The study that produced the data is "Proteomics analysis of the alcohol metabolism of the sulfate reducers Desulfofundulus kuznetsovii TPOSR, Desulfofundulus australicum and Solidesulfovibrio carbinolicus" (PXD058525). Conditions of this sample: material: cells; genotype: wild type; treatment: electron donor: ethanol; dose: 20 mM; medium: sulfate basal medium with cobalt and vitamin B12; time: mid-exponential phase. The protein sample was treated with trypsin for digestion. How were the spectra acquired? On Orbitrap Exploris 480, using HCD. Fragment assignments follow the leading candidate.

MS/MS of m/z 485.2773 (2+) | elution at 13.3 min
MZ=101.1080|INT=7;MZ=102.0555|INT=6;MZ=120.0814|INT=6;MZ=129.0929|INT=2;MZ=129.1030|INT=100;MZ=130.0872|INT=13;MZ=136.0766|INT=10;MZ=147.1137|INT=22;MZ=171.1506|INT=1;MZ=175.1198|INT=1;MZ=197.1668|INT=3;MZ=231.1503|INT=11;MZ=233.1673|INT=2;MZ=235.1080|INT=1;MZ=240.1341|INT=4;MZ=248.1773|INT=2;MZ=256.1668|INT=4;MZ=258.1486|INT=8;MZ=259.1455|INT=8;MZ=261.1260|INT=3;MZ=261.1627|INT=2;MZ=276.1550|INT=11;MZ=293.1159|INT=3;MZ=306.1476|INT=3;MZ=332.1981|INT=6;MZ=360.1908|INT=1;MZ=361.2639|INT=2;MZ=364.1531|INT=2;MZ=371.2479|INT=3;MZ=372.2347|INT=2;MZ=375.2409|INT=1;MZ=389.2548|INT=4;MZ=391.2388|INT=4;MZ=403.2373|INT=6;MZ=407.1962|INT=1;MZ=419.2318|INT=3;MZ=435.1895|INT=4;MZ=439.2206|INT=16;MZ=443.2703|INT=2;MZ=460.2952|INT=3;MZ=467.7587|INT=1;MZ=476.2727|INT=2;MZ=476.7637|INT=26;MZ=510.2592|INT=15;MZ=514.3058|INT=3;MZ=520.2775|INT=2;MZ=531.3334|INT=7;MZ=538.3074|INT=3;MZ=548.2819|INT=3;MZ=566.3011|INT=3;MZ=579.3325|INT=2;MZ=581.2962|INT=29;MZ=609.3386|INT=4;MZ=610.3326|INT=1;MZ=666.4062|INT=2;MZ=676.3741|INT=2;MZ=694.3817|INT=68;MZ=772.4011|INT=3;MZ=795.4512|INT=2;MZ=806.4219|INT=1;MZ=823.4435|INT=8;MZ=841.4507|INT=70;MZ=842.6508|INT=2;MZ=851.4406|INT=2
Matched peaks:
| m/z | ion |
|---|---|
| 147.11 | y1 +K |
| 276.16 | y2 +E |
| 439.22 | y3 +Y |
| 510.26 | y4 +A |
| 581.30 | y5 +A |
| 694.38 | y6 +L |
| 841.45 | y7 +F |
| 389.25 | b3 +KFL |
| 460.30 | b4 +A |
| 531.33 | b5 +A |
| 823.44 | b7 +YE |
| 129.10 | y1-H2O |
| 130.09 | y1-NH3 |
| 258.15 | y2-H2O |
| 259.15 | b2-NH3 |
| 371.25 | b3-H2O |
| 372.23 | b3-NH3 |
| 443.27 | b4-NH3 |
| 514.31 | b5-NH3 |
| 806.42 | b7-NH3 |
| 101.11 | a1 |
| 248.18 | a2 |
| 361.26 | a3 |
| 476.27 | precursor-H2O++ |
| 476.76 | precursor-NH3++ |
| 233.17 | FL-CO internal |
| 235.11 | AY internal |
| 256.17 | LAA internal |
| 261.16 | FL internal |
| 293.12 | YE internal |
| 306.15 | AAY internal |
| 332.20 | FLA internal |
| 364.15 | AYE internal |
| 403.24 | FLAA internal |
| 419.23 | LAAY internal |
| 435.19 | AAYE internal |
| 102.06 | imm. E |
| 120.08 | imm. F |
| 136.08 | imm. Y |
Top candidate: KFLAAYEK (very strong, 99%)
Molecular formula: C47H72N10O12
Error: +7.1 ppm
Matched intensity: 88%
Bond coverage: 7 of 7
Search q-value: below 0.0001
From protein: Branched-chain amino acid ABC transporter substrate-binding protein (C3Y92_19645, A0A4P6HPU2)
Residues whose order the peaks leave open: none